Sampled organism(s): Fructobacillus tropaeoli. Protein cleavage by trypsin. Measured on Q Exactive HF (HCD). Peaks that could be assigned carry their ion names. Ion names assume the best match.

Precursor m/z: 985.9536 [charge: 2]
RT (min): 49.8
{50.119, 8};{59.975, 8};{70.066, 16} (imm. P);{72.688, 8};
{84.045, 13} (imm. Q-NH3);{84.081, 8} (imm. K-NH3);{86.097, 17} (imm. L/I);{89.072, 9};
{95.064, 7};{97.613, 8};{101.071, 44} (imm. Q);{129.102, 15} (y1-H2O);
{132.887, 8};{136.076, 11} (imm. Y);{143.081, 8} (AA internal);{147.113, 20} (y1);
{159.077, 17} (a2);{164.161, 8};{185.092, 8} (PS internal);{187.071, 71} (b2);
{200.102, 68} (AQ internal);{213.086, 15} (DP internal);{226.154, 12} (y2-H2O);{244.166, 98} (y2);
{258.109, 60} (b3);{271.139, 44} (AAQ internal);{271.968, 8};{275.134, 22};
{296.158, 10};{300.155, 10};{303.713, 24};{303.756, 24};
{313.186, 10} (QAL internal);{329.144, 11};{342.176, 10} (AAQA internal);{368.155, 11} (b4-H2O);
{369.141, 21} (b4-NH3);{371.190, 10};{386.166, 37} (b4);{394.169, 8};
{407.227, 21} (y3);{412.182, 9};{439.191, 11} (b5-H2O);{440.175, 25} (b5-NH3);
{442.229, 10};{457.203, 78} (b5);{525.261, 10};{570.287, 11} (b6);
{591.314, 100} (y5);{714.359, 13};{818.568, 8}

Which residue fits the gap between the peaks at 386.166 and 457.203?
It works out to 71.037, which fits alanine (A) (residue mass 71.037).

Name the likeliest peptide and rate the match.
DAAQALSTDGYATDPSYPK
Reliability: high
Alternative assignments: none

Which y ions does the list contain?
y1, y2, y3 and y5.